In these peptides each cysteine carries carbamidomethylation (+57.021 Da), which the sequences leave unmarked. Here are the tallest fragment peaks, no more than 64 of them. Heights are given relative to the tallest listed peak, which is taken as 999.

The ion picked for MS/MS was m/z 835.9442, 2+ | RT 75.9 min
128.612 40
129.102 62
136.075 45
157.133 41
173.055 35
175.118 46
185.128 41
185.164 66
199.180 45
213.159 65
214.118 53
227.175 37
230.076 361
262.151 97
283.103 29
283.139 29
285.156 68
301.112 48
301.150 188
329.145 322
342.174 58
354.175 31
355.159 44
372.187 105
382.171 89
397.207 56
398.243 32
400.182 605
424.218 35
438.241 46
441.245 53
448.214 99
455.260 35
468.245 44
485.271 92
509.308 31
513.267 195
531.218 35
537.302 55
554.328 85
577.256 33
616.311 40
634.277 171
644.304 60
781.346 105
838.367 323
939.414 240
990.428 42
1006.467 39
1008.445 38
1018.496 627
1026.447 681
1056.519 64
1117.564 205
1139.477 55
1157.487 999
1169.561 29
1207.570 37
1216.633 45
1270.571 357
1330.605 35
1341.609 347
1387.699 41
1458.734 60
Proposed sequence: IVAGNVVPLMTSEGQR, probability 0.90
Chemical formula: C71H123N21O23S
Calculated monoisotopic mass: 1669.8821 Da
Peaks accounted for:
128.612 40 unknown
129.102 62 unknown
136.075 45 unknown
157.133 41 unknown
173.055 35 unknown
175.118 46 y1
185.128 41 unknown
185.164 66 a2
199.180 45 unknown
213.159 65 b2
214.118 53 unknown
227.175 37 unknown
230.076 361 unknown
262.151 97 unknown
283.103 29 unknown
283.139 29 unknown
285.156 68 unknown
301.112 48 unknown
301.150 188 unknown
329.145 322 unknown
342.174 58 unknown
354.175 31 unknown
355.159 44 unknown
372.187 105 unknown
382.171 89 unknown
397.207 56 unknown
398.243 32 unknown
400.182 605 unknown
424.218 35 unknown
438.241 46 unknown
441.245 53 unknown
448.214 99 unknown
455.260 35 b5
468.245 44 unknown
485.271 92 unknown
509.308 31 unknown
513.267 195 unknown
531.218 35 unknown
537.302 55 b6-NH3
554.328 85 b6
577.256 33 unknown
616.311 40 unknown
634.277 171 unknown
644.304 60 unknown
781.346 105 unknown
838.367 323 unknown
939.414 240 unknown
990.428 42 unknown
1006.467 39 unknown
1008.445 38 unknown
1018.496 627 y9
1026.447 681 unknown
1056.519 64 unknown
1117.564 205 y10
1139.477 55 unknown
1157.487 999 unknown
1169.561 29 unknown
1207.570 37 unknown
1216.633 45 y11
1270.571 357 unknown
1330.605 35 unknown
1341.609 347 unknown
1387.699 41 y13
1458.734 60 y14
Probable second peptide in the scan: DGGVAIMSTGFGEGESR, 2+, precursor 835.38. Ions: 173.055 -> b2 | 230.076 -> b3 | 262.151 -> y2 | 329.145 -> b4 | 400.182 -> b5 | 448.214 -> y4 | 513.267 -> b6 | 577.256 -> y5 | 634.277 -> y6 | 644.304 -> b7 | 781.346 -> y7 | 838.367 -> y8 | 939.414 -> y9 | 1026.447 -> y10 | 1157.487 -> y11 | 1270.571 -> y12 | 1341.609 -> y13

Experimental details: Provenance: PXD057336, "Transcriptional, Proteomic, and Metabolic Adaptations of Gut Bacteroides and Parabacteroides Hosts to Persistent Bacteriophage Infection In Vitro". Proteolytic enzyme: trypsin. For these measurements the instrument was Orbitrap Exploris 480 and fragmentation was done by HCD.